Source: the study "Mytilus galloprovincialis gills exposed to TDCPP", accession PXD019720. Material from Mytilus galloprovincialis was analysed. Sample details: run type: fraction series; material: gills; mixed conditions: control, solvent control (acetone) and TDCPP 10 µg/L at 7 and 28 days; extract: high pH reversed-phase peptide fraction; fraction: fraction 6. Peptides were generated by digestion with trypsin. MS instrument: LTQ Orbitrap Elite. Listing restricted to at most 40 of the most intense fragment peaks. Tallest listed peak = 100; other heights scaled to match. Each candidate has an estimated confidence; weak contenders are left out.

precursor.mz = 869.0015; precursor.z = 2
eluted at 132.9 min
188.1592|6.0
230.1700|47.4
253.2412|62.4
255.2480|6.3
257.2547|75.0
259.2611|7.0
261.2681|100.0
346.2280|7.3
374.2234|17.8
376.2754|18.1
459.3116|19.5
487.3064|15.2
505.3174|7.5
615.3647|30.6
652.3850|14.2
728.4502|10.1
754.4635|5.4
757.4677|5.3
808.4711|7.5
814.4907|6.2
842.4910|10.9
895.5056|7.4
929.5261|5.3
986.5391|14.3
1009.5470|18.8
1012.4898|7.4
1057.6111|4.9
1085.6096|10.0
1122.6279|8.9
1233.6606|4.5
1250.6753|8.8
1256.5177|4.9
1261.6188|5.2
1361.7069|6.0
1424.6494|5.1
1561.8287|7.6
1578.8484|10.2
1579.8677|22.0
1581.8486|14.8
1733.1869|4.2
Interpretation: (+229.16)-GSIQLNSGVFEK(+229.16) (confidence 0.99)
Mods: a TMT 6/10/11-plex tag on the N-terminus and a TMT 6/10/11-plex tag on K12
Molecular formula: C72[13C]8H131N17[15N]2O23
Monoisotopic mass: 1735.9874 Da
Mass error: +0.6 ppm
Share of listed intensity explained: 46%
Cleavages seen: 10 of 11
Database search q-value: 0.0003
From protein: Endoplasmic reticulum resident protein 29 (MGAL_10B002933, A0A8B6FHR2)
Protein positions: 28-39
Residues the ladder does not order: G1-S2
Fragment ions:
230.1700 → cleaved tag
346.2280 → a2
374.2234 → b2
376.2754 → y1
459.3116 → a3
487.3064 → b3
505.3174 → y2
615.3647 → b4
652.3850 → y3
728.4502 → b5
808.4711 → y5
814.4907 → a6
842.4910 → b6
895.5056 → y6
929.5261 → b7
986.5391 → b8
1009.5470 → y7
1057.6111 → a9
1085.6096 → b9
1122.6279 → y8
1233.6606 → y9-NH3
1250.6753 → y9
1361.7069 → b11